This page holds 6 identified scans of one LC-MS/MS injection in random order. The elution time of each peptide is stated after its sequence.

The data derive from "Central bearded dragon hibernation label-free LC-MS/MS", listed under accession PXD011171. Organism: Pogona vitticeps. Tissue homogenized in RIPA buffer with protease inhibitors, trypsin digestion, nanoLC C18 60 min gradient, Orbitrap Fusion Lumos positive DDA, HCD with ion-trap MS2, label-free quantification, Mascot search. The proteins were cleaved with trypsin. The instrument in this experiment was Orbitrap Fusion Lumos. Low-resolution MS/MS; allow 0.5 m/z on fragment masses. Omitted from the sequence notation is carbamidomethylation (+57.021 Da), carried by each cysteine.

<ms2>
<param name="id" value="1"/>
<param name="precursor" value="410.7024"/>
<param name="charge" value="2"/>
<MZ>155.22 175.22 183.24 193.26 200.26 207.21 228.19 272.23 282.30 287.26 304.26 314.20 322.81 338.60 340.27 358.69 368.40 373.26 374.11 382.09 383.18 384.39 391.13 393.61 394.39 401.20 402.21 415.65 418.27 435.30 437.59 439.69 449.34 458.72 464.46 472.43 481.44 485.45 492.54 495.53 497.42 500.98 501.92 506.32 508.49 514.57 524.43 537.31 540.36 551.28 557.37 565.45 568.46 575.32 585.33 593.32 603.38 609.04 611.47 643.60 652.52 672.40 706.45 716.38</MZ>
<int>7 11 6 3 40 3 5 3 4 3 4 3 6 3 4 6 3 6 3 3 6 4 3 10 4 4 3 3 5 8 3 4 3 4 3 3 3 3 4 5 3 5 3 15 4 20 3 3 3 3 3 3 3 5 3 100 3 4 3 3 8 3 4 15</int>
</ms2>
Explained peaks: y1 +R 175.22, y2 +E 304.26, y3 +M 435.30, y4 +A 506.32, y5 +S 593.32, y6 +I 706.45, b2 +NI 228.19, y3-17 418.27, y5-18 575.32, a2 200.26
Call: NISAMER, confident
RT: 35.9 min

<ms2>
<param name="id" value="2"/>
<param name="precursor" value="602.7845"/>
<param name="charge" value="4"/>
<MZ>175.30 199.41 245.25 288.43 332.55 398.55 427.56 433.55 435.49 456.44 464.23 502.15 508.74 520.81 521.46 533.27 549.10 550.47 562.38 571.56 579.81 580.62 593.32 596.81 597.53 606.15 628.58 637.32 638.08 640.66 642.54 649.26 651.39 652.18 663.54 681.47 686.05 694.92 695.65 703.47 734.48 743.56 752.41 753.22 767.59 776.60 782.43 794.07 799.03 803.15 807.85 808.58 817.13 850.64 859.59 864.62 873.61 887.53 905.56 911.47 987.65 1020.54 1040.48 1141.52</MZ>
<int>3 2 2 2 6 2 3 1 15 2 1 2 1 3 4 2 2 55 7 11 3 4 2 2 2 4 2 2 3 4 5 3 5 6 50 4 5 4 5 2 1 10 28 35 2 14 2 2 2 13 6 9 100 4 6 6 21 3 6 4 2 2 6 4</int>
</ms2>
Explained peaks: y1 +R 175.30, y3 +FL 435.49, y4 +D 550.47, y5 +I 663.54, y6 +L 776.60, y7 +E 905.56, y8 +D 1020.54, b6 681.47, b7 +T 782.43, b8 +E 911.47, b8^2 456.44, b9 +E 1040.48, b9^2 520.81, b10 +T 1141.52, b10^2 571.56, b12^2 +CS 694.92, b13^2 +D 752.41, b14^2 +E 817.13, b15^2 +L 873.61, b17^2 +ID 987.65, y7-18 887.53, b13-18^2 743.56
Call: VNSRSHTEETCSDELIDFLR, confident
RT: 56.5 min

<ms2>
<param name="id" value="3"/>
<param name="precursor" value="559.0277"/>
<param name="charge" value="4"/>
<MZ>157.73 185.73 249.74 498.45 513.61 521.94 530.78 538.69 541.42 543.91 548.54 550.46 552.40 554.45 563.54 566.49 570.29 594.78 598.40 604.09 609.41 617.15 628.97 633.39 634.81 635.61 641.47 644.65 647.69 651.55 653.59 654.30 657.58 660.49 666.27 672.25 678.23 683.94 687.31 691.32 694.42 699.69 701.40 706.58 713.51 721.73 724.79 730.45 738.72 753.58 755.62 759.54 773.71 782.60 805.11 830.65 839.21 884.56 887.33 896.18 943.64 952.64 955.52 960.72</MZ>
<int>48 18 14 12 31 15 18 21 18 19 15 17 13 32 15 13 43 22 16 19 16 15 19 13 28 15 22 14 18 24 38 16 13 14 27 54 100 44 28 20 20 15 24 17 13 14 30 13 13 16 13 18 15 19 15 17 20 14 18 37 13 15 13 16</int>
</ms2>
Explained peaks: y4 498.45, y6 +EK 755.62, y7 +E 884.56, y8 +A 955.52, y9^2 +M 543.91, y11^2 +SK 651.55, y12^2 +F 724.79, y14^2 +NN 839.21, y15^2 +N 896.18, y16^2 +E 960.72, y17^3 +E 683.94, b3^2 +AIE 157.73, y5-17 609.41, b6-17 654.30, precursor-18^4 554.45
Call: AIEENNNFSKMAEEKLTHK, confident
RT: 46.9 min

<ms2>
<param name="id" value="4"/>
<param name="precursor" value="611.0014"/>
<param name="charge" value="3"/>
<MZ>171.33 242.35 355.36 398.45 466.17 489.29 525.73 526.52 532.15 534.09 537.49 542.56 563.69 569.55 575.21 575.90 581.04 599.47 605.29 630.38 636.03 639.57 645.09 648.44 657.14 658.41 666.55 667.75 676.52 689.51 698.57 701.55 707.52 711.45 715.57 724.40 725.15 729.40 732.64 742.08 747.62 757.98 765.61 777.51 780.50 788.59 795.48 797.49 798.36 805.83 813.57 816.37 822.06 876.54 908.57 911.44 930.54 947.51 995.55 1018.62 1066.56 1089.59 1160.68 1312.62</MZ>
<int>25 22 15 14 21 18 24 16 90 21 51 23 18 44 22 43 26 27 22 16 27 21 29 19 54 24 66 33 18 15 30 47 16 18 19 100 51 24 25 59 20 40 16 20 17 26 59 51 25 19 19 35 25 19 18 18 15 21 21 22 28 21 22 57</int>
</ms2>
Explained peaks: y6 676.52, y7 +A 747.62, y8 +E 876.54, y9 +A 947.51, y10 +A 1018.62, y11 +A 1089.59, y12 +A 1160.68, y12^2 581.04, y13^2 +Q 645.09, y14^2 +L 701.55, y15^2 +L 757.98, y16^2 +Q 822.06, y6-18 658.41, y7-18 729.40, y13-18^2 636.03, b7-18 724.40, b8-18 795.48, b11-18 1066.56, b12-18^2 569.55, precursor-18^3 605.29
Call: STQLLQAAAAEASLNKSK, confident
RT: 51.7 min

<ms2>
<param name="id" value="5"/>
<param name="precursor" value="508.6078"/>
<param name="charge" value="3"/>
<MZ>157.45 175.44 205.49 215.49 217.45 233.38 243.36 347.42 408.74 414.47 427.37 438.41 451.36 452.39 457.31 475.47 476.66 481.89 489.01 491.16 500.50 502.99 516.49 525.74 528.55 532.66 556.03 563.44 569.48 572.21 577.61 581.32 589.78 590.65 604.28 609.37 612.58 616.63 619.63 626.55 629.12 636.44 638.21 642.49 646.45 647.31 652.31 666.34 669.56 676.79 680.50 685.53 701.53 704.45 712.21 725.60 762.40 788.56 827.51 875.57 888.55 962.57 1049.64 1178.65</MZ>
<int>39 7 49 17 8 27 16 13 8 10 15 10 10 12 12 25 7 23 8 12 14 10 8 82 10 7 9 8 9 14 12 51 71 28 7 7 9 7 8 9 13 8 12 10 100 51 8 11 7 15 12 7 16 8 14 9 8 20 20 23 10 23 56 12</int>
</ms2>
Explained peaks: y1 +R 175.44, y3 +TA 347.42, y4 +K 475.47, y6 +LI 701.53, y7 +S 788.56, y8 +S 875.57, y8^2 438.41, y9 +S 962.57, y9^2 481.89, y11 +ES 1178.65, y12^2 +L 646.45, y13^2 +M 712.21, b2 +TM 233.38, b4-18 or y4-18 457.31, b10-18^2 or y10-18^2 516.49, y10^2 or b10^2 525.74, y11^2 or b11^2 589.78, y10 or b10 1049.64, precursor-18^3 502.99, y4 M+1 476.66
Call: TMLESSSSLIKTAR, confident
RT: 47.2 min

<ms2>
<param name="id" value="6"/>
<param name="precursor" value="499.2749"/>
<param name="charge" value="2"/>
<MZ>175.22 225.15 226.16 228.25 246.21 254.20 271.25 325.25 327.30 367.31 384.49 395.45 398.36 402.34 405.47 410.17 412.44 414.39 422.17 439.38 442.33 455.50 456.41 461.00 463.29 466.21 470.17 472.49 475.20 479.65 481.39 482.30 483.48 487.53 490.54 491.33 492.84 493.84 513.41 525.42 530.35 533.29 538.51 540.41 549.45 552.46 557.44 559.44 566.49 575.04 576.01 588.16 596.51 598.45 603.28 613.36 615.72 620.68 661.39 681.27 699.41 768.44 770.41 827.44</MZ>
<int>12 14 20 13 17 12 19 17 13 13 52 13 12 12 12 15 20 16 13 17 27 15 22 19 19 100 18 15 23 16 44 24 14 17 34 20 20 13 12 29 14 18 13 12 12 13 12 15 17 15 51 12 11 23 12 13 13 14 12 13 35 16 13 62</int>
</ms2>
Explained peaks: y4 398.36, y6 +VT 598.45, y7 +T 699.41, y8 +A 770.41, y9 +G 827.44, b3 +GLG 228.25, b6-18 481.39, a4 271.25, precursor-18^2 490.54
Call: GLGATVTGGHK, probable
RT: 32.8 min